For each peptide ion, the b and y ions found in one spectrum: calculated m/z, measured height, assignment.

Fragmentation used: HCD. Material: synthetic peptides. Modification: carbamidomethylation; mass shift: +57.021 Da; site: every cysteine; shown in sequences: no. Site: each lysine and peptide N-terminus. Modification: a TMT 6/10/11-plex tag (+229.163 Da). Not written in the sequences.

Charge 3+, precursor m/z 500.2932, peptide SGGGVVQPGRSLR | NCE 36
175.119 70 y1
266.172 1 y4^2
288.203 5 y2
317.202 8 b1
343.209 26 y6^2
374.224 3 b2
375.235 11 y3
407.238 6 y7^2
431.245 5 b3
456.772 6 y8^2
488.267 60 b4
506.307 1 y9^2
534.817 1 y10^2
562.822 5 b10^2
563.328 10 y11^2
587.335 100 b5
591.839 12 y12^2
606.338 8 b11^2
662.880 14 b12^2
685.410 15 y6
686.403 42 b6
813.469 2 y7
814.462 9 b7
912.537 1 y8

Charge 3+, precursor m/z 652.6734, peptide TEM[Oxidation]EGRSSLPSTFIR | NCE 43
175.119 100 y1
288.203 10 y2
331.218 30 b1
360.706 3 y6^2
435.271 8 y3
460.260 39 b2
536.319 9 y4
562.266 4 b8^2
607.296 3 b3
610.841 16 y11^2
618.808 4 b9^2
623.351 21 y5
675.362 6 y12^2
710.851 2 b11^2
720.404 77 y6
736.339 2 b4
833.488 12 y7
920.520 16 y8
1007.552 26 y9
1420.694 3 b11

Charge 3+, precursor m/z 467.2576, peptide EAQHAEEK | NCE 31
348.187 89 b4^2
376.276 39 y1
383.706 25 b5^2
421.732 12 y5^2
430.250 11 b2
448.227 15 b6^2
505.318 42 y2
512.748 4 b7^2
558.308 100 b3
634.361 68 y3
695.367 4 b4
705.398 53 y4

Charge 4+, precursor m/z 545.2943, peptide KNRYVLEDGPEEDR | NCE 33
175.119 37 y1
286.529 4 b3^3
290.146 29 y2
294.218 1 b1^2
323.146 32 y5^2
340.883 3 b4^3
351.656 6 y6^2
373.906 6 b5^3
411.601 10 b6^3
419.188 15 y3
429.290 2 b3^2
454.615 31 b7^3
492.957 100 b8^3
510.821 2 b4^2
511.965 40 b9^3
544.315 7 b10^3
548.231 20 y4
560.356 8 b5^2
587.330 14 b11^3
616.898 7 b6^2
630.344 11 b12^3
645.284 17 y5
668.686 13 b13^3
681.419 10 b7^2
702.305 31 y6
738.932 18 b8^2
767.443 26 b9^2
817.332 8 y7
880.491 3 b11^2
946.375 3 y8

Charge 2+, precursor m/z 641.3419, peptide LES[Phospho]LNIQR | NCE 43
175.119 100 y1
303.178 20 y2
343.254 47 b1
416.262 11 y3
472.297 36 b2
530.305 8 y4
643.389 12 y5
866.422 2 b5

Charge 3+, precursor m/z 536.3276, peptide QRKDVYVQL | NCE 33
132.102 30 y1
260.160 21 y2
359.229 3 y3
493.811 88 b4^2
543.345 27 b5^2
621.361 3 y5
624.877 91 b6^2
625.377 45 y8^2
674.411 100 b7^2
738.440 64 b8^2

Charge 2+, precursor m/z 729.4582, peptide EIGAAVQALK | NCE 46
359.213 100 b1
376.276 34 y1
472.297 23 b2
489.360 17 y2
529.318 53 b3
560.397 13 y3
600.355 67 b4
671.393 59 b5
688.456 7 y4
770.461 17 b6
858.561 2 y6
898.520 11 b7
929.598 2 y7
969.557 3 b8

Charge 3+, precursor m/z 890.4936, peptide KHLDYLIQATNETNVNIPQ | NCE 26
147.076 7 y1
244.129 100 y2
357.213 4 y3
476.803 3 b4^2
614.876 3 b6^2
671.418 6 b7^2
735.448 5 b8^2
770.966 5 b9^2
821.490 6 b10^2
878.512 5 b11^2
943.033 10 b12^2
952.598 3 b4
993.557 6 b13^2
1042.026 2 y18^2
1050.578 14 b14^2
1100.112 16 b15^2
1157.134 41 b16^2
1213.676 40 b17^2

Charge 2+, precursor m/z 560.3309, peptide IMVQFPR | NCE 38
175.119 39 y1
272.172 46 y2
343.254 65 b1
419.240 14 y3
474.295 77 b2
547.299 14 y4
573.363 84 b3
646.367 17 y5
701.422 100 b4
777.408 51 y6
848.490 32 b5